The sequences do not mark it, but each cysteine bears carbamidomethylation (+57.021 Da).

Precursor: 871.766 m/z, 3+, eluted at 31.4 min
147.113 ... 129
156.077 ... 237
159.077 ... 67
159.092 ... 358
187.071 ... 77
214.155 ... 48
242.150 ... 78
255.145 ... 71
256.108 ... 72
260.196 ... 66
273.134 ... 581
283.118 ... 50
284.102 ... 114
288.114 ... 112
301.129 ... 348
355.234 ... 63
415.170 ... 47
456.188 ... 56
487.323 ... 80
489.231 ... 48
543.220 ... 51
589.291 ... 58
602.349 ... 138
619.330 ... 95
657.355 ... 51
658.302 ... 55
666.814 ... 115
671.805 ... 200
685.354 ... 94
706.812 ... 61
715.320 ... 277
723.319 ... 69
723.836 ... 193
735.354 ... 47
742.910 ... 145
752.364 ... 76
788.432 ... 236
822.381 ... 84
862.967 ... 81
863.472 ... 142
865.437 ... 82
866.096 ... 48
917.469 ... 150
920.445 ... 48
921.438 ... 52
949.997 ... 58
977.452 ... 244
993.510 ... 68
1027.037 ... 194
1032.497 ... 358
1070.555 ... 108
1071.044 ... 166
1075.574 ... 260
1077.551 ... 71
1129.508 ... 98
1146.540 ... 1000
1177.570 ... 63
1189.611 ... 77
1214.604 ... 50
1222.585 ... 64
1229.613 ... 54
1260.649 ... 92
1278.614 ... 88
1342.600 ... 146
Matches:
1) DATWSPLNHSLLTTVGWDHQVVH (99%)
Theoretical neutral mass: 2612.2772 Da | Share of listed intensity explained: 25% | Protein: Methylosome protein WDR77 (WDR77, Q9BQA1) | Taxon: Homo sapiens | Measured neutral mass: 2612.276 Da
Assigned peaks: 156.08 y1 | 255.15 y2 | 619.33 y5 | 920.45 y7 | 977.45 y8 | 489.23 y8++ | 1177.57 y10 | 589.29 y10++ | 1278.61 y11 | 1027.04 y18++ | 1070.56 y19++ | 187.07 b2 | 288.11 b3 | 1222.59 b11 | 1229.61 b22++ | 456.19 b4-H2O | 543.22 b5-H2O | 159.08 a2 | 866.10 p-NH3+++ | 159.09 Imm-W

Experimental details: The sample was taken from Homo sapiens. The sample: strain: HEK293T; material: virus-like particles; genotype: GAG-A20 (TNFAIP3) bait. These are HCD spectra.